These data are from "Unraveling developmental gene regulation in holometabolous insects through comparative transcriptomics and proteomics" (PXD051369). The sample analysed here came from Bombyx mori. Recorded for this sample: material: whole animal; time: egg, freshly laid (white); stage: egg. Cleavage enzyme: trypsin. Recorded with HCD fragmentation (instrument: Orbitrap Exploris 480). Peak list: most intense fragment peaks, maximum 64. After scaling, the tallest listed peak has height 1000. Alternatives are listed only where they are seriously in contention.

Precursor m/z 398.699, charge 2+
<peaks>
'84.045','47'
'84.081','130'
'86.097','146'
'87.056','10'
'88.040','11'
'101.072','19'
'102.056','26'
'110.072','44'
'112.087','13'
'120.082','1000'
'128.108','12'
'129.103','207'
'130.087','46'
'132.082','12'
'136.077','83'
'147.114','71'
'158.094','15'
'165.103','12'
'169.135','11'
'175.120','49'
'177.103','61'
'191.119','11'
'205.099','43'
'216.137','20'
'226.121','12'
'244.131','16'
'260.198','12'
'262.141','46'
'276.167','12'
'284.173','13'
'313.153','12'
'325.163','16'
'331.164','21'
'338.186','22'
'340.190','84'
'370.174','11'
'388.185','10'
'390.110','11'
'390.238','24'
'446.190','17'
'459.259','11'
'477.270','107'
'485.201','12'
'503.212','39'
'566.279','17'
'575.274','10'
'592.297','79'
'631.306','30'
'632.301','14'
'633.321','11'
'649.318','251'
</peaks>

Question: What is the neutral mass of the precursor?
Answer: 795.383 Da, i.e. (m/z − 1.00728) × 2.

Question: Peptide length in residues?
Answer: Residues: 7.

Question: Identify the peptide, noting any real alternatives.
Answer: FGDSKDK
How sure: 0.99
Other contenders: -

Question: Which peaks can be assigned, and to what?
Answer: immonium F (120.082); y6 (649.318); y1-18 (129.103); immonium K-17 (84.081); y4 (477.270); y5 (592.297); y1 (147.114); a2 (177.103); y1-17 (130.087); y2 (262.141); b2 (205.099); y6-18 (631.306); y3 (390.238); internal-DSK (331.164); internal-SK (216.137); internal-DSKD (446.190); y6^2+ (325.163); y2-18 (244.131); internal-DSK-18 (313.153); immonium D (88.040); y4-18 (459.259); y5-17 (575.274); internal-GDSK (388.185)

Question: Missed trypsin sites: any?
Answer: The chain stayed uncut after K5, which makes 1.

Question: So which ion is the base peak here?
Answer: For m/z 120.082, the assignment is immonium F: the immonium ion of phenylalanine.